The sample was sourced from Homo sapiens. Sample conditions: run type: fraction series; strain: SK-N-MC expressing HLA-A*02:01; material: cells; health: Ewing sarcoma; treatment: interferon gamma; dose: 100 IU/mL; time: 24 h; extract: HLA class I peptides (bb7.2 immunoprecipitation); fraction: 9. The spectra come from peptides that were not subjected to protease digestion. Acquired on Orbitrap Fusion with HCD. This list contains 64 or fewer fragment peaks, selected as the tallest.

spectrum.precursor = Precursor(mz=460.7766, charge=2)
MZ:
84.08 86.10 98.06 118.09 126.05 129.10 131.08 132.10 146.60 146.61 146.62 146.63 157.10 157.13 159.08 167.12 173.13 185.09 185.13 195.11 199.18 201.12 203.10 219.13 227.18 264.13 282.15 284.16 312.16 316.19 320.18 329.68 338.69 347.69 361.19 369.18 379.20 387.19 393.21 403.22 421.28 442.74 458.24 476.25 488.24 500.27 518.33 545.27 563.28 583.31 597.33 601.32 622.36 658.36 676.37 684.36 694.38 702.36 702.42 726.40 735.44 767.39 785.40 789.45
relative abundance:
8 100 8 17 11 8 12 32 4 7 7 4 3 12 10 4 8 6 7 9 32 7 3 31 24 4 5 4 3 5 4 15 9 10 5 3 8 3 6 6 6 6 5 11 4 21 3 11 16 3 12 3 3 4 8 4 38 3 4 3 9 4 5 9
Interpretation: LLPPPPSSL
P(correct): 0.70
Other possibilities: LLPPPSPSL 0.20
More than one peptide fits the precursor and some of the fragments.
Explained peaks (best match): 86.10 = imm. L/I | 132.10 = y1 | 157.10 = internal-PS-CO | 167.12 = internal-PP-CO | 185.09 = internal-PS | 195.11 = internal-PP | 199.18 = a2 | 201.12 = y2-H2O | 219.13 = y2 | 227.18 = b2 | 264.13 = internal-PPS-H2O | 282.15 = internal-PPS | 369.18 = internal-PPSS | 379.20 = internal-PPPS | 403.22 = y4 | 421.28 = b4 | 476.25 = internal-PPPPS | 500.27 = y5 | 518.33 = b5 | 563.28 = internal-PPPPSS | 597.33 = y6 | 676.37 = y7-H2O | 694.38 = y7 | 702.42 = b7 | 789.45 = b8